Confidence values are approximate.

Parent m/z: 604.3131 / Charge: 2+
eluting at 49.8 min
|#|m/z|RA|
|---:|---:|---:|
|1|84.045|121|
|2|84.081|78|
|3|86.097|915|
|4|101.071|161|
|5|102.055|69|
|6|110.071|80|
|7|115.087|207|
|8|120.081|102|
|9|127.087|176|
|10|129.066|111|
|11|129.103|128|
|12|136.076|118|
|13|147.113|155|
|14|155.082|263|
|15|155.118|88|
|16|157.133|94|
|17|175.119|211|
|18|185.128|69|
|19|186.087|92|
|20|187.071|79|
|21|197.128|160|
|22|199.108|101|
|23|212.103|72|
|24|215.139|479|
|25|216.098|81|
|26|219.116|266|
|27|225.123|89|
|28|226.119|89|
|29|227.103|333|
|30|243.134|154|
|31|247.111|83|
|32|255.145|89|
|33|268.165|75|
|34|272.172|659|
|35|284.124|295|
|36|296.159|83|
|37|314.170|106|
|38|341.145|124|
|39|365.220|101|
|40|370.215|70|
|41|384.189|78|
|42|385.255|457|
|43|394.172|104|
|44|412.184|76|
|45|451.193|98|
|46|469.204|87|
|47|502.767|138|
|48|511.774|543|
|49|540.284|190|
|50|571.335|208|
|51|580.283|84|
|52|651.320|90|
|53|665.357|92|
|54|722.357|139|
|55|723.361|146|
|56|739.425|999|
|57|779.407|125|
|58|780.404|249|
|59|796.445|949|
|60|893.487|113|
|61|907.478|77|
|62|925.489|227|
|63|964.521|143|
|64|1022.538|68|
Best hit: AGGPEGPAWLPR
Certainty: 99%
Next best: none found
Bonds covered: 9 of 11 | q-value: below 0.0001 | Protein match: Tubulin tyrosine ligase like 12 (TTLL12, Q08E58) | Location: 389-400 | Organism: Bos taurus | Neutral mass: 1206.612 Da
Peak labels: imm. E-H2O at 84.05 | imm. L/I at 86.10 | a2 at 101.07 | imm. E at 102.06 | internal GP-CO at 127.09 | b2 at 129.07 | internal GP at 155.08 | y1 at 175.12 | b3 at 186.09 | internal EG at 187.07 | internal PE-CO at 199.11 | internal GGP at 212.10 | internal GPA at 226.12 | internal PE at 227.10 | y2-NH3 at 255.15 | y2 at 272.17 | internal GPE at 284.12 | internal GGPE at 341.15 | y6(2+) at 370.22 | a5 at 384.19 | y3 at 385.26 | b5-H2O at 394.17 | b5 at 412.18 | b6-H2O at 451.19 | b6 at 469.20 | y9-H2O(2+) at 502.77 | y9(2+) at 511.77 | y10(2+) at 540.28 | y4 at 571.34 | y6 at 739.43 | y7 at 796.45 | y8-H2O at 907.48 | y8 at 925.49 | y9 at 1022.54
Probably mixed in: ELALNTAQFAK, charge 2, m/z 603.33; its peaks: y1 at 147.11 | b2 at 243.13 | b3 at 314.17 | y3 at 365.22 | y6 at 665.36 | y7 at 779.41

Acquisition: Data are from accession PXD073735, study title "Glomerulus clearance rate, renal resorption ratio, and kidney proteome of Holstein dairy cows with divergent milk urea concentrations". The sample originates from Bos taurus. Conditions of this sample: strain: German Holstein; material: kidney cortex and medulla; medium: total mixed ration, 15% crude protein. Peptides were produced with trypsin as the protease. Spectra were acquired on Q Exactive HF.